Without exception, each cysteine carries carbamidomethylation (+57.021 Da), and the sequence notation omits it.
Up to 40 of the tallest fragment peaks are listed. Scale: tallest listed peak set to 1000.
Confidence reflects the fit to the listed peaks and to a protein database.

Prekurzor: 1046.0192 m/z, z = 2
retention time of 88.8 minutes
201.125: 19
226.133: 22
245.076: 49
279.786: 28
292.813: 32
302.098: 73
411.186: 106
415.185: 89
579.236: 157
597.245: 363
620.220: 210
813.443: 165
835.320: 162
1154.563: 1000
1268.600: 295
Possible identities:
  [Gln->pyro-Glu]-QALDEGLLNPEDYDFIKK (good, 90%)
PTMs: cyclisation to pyroglutamate on the N-terminus | Chemical formula: C95H143N21O32 | Precursor error: +1.5 ppm | Intensity explained: 80% | Residues whose order the peaks leave open: Q1-D4, E5-G6, P10-D12, Y13-K18
Fragment annotation:
201.125: 19 ?
226.133: 22 ?
245.076: 49 internal DE
279.786: 28 ?
292.813: 32 ?
302.098: 73 internal DEG
411.186: 106 b4
415.185: 89 ?
579.236: 157 b6-H2O
597.245: 363 b6
620.220: 210 ?
813.443: 165 y6
835.320: 162 ?
1154.563: 1000 y9
1268.600: 295 y10

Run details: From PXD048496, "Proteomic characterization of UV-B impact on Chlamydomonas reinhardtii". Material from Chlamydomonas reinhardtii was analysed. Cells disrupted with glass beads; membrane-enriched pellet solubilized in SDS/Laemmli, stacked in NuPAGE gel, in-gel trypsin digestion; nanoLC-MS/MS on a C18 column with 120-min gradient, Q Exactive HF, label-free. Recorded for this sample: material: cells, membrane-enriched pellet; treatment: UV-B; time: 16 h; medium: High Salt Medium. Cleavage enzyme: trypsin. Acquired on Q Exactive HF.